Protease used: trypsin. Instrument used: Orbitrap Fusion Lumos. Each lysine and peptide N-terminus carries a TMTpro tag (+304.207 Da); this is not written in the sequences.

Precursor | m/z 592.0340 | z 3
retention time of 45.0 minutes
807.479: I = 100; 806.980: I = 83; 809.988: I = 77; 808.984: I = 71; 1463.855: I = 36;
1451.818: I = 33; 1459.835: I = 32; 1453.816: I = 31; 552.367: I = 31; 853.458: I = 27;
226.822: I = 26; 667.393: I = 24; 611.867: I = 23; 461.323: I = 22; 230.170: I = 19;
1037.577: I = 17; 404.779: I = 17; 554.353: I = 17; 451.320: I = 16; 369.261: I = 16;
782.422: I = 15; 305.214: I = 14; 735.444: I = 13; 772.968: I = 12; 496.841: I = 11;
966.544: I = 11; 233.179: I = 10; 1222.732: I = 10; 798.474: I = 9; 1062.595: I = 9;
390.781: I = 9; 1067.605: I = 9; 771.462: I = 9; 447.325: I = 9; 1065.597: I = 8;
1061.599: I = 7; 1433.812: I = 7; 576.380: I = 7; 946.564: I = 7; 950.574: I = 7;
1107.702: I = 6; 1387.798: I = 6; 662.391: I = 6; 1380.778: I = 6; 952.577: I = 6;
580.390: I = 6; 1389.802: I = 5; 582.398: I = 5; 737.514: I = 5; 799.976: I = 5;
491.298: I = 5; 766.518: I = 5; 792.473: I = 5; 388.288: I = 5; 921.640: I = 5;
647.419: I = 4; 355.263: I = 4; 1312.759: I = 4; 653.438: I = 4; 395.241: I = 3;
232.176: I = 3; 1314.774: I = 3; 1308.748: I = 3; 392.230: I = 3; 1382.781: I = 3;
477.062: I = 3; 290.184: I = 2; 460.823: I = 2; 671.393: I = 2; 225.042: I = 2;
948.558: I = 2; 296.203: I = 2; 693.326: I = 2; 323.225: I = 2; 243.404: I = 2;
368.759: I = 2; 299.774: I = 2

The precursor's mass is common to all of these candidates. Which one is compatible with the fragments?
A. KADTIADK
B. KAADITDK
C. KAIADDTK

The answer is KAIADDTK, option C.

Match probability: 0.99
What each peak is:
  305.21 whole tag
  369.26 b1^2
  404.78 b2^2
  451.32 y1
  461.32 b3^2
  496.84 b4^2
  552.37 y2
  554.35 b5^2
  611.87 b6^2
  662.39 b7^2
  667.39 y3
  737.51 b1
  782.42 y4
  853.46 y5
  921.64 b3
  966.54 y6
  1037.58 y7
  1107.70 b5
  1222.73 b6